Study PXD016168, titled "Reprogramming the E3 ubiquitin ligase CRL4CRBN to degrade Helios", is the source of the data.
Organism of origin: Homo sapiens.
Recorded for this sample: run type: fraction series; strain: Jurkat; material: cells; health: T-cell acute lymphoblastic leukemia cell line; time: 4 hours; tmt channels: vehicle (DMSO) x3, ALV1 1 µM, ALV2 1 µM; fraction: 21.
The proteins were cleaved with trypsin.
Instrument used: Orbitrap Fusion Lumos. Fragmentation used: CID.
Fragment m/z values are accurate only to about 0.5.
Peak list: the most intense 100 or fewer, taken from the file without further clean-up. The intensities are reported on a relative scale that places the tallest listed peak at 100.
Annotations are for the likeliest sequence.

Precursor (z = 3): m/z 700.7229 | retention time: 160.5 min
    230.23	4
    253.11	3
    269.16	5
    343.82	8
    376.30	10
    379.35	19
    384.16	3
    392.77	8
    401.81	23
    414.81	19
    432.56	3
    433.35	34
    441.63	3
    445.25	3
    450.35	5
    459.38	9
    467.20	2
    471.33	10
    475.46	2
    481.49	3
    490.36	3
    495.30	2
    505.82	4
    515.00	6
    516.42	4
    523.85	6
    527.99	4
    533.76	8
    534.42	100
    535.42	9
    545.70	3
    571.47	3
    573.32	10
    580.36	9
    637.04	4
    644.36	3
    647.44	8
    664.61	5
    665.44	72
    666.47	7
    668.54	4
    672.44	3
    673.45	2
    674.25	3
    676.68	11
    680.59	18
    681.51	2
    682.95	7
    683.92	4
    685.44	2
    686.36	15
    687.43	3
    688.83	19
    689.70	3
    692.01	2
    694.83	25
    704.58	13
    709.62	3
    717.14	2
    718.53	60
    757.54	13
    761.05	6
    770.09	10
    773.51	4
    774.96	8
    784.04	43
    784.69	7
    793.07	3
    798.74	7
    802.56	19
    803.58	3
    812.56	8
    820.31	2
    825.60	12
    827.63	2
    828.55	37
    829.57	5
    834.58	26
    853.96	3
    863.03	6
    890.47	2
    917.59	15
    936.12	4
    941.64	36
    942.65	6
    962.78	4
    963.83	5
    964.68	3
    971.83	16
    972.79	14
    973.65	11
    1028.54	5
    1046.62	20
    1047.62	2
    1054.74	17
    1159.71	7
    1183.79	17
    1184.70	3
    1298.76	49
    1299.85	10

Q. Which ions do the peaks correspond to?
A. 376.30 is y1 +K[TMT6plex], 433.35 is y2 +G, 534.42 is y3 +T, 665.44 is y4 +M, 802.56 is y5 +H, 401.81 is y5^2+, 917.59 is y6 +D, 459.38 is y6^2+, 1046.62 is y7 +E, 523.85 is y7^2+, 1159.71 is y8 +I, 580.36 is y8^2+, 637.04 is y9^2+ +L, 672.44 is y10^2+ +A, 445.25 is b2 +[TMT6plex]-SQ, 573.32 is b3 +Q, 686.36 is b4 +I, 757.54 is b5 +A, 379.35 is b5^2+, 414.81 is b6^2+ +A, 941.64 is b7 +L, 471.33 is b7^2+, 1054.74 is b8 +I, 527.99 is b8^2+, 1183.79 is b9 +E, 1298.76 is b10 +D, 718.53 is b11^2+ +H, 784.04 is b12^2+ +M, 834.58 is b13^2+ +T, 863.03 is b14^2+ +G, 516.42 is y3-H2O, 647.44 is y4-H2O, 825.60 is b13-H2O^2+, 343.82 is b4^2+ or y7-H2O^3+, 828.55 is b6 or y13^2+, 694.83 is precursor-H2O^3+, 535.42 is y3 iso1, 666.47 is y4 iso1, 687.43 is b4 iso1, 803.58 is y5 iso1, 942.65 is b7 iso1, 1047.62 is y7 iso1, 1184.70 is b9 iso1, 1299.85 is b10 iso1

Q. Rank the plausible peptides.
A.
1. [TMT6plex]-SQQIAALIEDHMTGK[TMT6plex] [very high]

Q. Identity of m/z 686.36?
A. What appears at m/z 686.36 is b4, namely the first 4 residues (SQQI), charge 1+.

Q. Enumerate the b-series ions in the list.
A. b2, b3, b4, b5, b6, b7, b8, b9, b10, b11, b12, b13 and b14.

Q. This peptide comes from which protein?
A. Ankyrin repeat and SAM domain-containing protein 1A (ANKS1A, Q92625), residues 295 to 309.

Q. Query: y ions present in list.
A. y1, y2, y3, y4, y5, y6, y7, y8, y9 and y10.